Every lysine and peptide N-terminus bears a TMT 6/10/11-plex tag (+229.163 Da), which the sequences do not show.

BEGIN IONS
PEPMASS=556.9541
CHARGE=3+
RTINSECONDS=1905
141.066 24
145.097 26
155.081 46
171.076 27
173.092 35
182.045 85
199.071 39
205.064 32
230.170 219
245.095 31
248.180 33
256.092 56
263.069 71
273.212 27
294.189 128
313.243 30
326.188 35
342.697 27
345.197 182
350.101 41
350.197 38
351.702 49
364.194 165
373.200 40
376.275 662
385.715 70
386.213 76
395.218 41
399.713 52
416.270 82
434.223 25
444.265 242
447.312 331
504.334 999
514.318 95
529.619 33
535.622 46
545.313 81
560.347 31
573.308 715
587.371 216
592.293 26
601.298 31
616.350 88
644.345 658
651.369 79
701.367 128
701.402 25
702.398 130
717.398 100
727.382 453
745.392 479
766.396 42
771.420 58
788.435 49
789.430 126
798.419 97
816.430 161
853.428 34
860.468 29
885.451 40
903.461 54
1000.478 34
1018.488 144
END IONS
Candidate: DVEATASDM[Oxidation]GAK
Chance of being right: 0.99
Mods: oxidation on M9
Molecular formula: C63[13C]8H119N15[15N]2O26S
Calculated mass: 1667.8442 Da
Precursor error: -2.2 ppm
Explained intensity: 84%
Backbone bonds with an ion: 11 of 11
Measured neutral mass: 1667.840 Da
Residues the ladder does not order: none
Matched peaks: y3 (504.334), b3 (573.308), y1 (376.275), b4 (644.345), b5 (745.392), b5-H2O (727.382), y2 (447.312), b2 (444.265), cleaved tag (230.170), y4-CH4SO (587.371), b1 (345.197), b6 (816.430), b8 (1018.488), y5-CH4SO (702.398), y4-CH4SO++ (294.189), y6-CH4SO (789.430), a5 (717.398), b6-H2O (798.419), a4 (616.350), a2 (416.270), a3 (545.313), y4 (651.369), int DM[Oxidation] (263.069), b7 (903.461), a6 (788.435), int AT-H2O (155.081), precursor-CH4SO+++ (535.622), y5 (766.396), int SDM[Oxidation] (350.101), b7-H2O (885.451), int AT (173.092), y4++ (326.188), y6 (853.428), b8-H2O (1000.478), int M[Oxidation]G (205.064), y7-CH4SO (860.468), int AT-CO (145.097)

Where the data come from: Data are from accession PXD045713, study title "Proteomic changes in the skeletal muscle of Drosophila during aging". The sample originates from Drosophila melanogaster. Recorded for this sample: run type: fraction series; strain: w1118; material: thorax (skeletal muscle), male; mixed conditions: age 1 week and 8 weeks; fraction: 1. Enzyme: trypsin. MS/MS on Orbitrap Fusion, fragmentation by HCD.